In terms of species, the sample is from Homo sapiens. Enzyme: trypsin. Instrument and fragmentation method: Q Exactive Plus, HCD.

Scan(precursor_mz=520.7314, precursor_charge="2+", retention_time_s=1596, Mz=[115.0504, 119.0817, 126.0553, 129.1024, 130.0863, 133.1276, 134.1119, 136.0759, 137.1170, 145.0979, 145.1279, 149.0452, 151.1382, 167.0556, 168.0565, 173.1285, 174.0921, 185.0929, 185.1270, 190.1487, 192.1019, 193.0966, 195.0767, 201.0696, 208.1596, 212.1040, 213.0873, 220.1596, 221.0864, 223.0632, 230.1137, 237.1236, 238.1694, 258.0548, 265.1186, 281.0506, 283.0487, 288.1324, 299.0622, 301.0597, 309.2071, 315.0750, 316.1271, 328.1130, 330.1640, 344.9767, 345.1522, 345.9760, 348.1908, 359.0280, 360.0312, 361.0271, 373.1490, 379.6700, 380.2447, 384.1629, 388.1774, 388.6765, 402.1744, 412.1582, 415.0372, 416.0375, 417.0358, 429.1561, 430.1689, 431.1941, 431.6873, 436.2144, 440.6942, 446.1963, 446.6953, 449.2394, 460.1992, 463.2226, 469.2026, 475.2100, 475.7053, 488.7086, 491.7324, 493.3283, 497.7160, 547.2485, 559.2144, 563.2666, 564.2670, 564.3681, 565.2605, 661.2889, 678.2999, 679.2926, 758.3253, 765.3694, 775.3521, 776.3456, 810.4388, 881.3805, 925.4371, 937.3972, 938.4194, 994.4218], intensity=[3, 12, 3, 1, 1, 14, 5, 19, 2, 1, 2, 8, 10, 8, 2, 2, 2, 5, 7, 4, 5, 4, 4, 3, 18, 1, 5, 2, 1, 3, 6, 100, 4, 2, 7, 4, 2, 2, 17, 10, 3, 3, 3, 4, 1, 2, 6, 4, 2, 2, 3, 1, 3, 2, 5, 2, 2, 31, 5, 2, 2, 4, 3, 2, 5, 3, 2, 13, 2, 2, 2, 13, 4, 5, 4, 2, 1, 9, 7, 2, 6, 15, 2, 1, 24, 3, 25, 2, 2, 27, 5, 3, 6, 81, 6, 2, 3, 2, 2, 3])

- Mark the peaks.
  185.1270 is y1 +R(+10.01); 348.1908 is y2 +Y; 449.2394 is y3 +T; 564.2670 is y4 +D; 679.2926 is y5 +D; 776.3456 is y6 +P; 388.6765 is y6^2; 265.1186 is b2 +TY; 661.2889 is y5-18; 379.6700 is y6-18^2; 237.1236 is a2; 185.0929 is PD-28 internal; 213.0873 is PD internal; 328.1130 is PDD internal; 136.0759 is Y immonium

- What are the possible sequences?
  TYPDDTYR(+10.01)
Reliability: confident

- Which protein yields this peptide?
  Nuclear receptor subfamily 2 group C member 1 (NR2C1, P13056), residues 539 to 546.

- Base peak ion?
  The ion a2 gives the peak at m/z 237.1236; it corresponds to the first 2 residues (TY), charge 1+, minus CO.

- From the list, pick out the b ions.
  b2.